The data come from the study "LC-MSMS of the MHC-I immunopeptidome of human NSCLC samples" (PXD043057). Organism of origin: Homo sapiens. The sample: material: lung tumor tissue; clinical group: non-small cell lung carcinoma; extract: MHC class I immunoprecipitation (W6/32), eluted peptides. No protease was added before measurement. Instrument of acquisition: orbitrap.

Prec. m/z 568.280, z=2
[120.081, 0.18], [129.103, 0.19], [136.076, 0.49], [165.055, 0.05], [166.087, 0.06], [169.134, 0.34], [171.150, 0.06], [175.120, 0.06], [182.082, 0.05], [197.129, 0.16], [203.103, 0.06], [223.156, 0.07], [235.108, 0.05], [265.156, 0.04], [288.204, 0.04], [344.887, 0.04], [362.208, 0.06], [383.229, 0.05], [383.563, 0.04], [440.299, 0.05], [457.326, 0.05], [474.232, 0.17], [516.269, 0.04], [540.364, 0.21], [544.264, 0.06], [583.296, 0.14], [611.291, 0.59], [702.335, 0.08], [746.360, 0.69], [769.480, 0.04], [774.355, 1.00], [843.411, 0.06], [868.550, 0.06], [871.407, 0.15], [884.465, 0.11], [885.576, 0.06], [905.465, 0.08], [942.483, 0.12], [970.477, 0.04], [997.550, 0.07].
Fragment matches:
m/z 166.087: y1
m/z 265.156: y2
m/z 362.208: y3
m/z 905.465: y7
m/z 474.232: b4
m/z 611.291: b5
m/z 774.355: b6
m/z 871.407: b7
m/z 970.477: b8
m/z 203.103: a2
m/z 583.296: a5
m/z 746.360: a6
m/z 843.411: a7
m/z 942.483: a8
m/z 169.134: internal PV-CO
m/z 197.129: internal PV
m/z 544.264: internal SRHY
m/z 120.081: Imm-F
m/z 136.076: Imm-Y
Candidate: TESRHYPVF [99%]
Mods: none; Formula: C52H74N14O15